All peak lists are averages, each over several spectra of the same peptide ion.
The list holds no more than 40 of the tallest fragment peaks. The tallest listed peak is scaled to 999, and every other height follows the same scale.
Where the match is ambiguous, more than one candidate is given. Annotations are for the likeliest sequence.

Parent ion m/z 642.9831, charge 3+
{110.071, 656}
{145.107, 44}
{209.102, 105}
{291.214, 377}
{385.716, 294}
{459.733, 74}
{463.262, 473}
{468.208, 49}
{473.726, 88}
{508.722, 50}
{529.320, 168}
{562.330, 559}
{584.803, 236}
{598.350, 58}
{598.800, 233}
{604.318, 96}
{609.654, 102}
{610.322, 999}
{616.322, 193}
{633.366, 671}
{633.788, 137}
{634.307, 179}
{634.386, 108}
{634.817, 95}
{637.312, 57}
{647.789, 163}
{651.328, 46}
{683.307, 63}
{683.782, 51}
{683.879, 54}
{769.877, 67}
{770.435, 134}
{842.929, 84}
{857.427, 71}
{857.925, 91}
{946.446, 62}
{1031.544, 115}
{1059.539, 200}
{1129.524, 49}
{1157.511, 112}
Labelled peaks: y1 at 291.214 | y3 at 463.262 | y4 at 562.330 | y5 at 633.366 | y6++ at 385.716 | b3 at 529.320 | b8 at 1157.511 | b9++ at 647.789 | b10++ at 683.307 | b7-H3PO4 at 946.446 | b7-H3PO4++ at 473.726 | b8-H3PO4 at 1059.539 | b9-H3PO4++ at 598.800 | b13-H3PO4++ at 769.877 | a8 at 1129.524 | precursor-H3PO4+++ at 610.322 | precursor-NH3+++ at 637.312 | int(HA) at 209.102 | immonium H at 110.071 | tag ion at 145.107
Candidate peptides:
1) [iTRAQ4plex]-RLDS[Phospho]STC[Carbamidomethyl]LHAVGDK[iTRAQ4plex] | favoured
2) [iTRAQ4plex]-RLDSS[Phospho]TC[Carbamidomethyl]LHAVGDK[iTRAQ4plex] | outside chance
3) [iTRAQ4plex]-RLDSST[Phospho]C[Carbamidomethyl]LHAVGDK[iTRAQ4plex] | outside chance
Protein: Glutamine--fructose-6-phosphate aminotransferase [isomerizing] 2 (Gfpt2, Q9Z2Z9) | Protein positions: 241-254

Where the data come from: This one is from Mus musculus. Spectra were acquired by HCD fragmentation.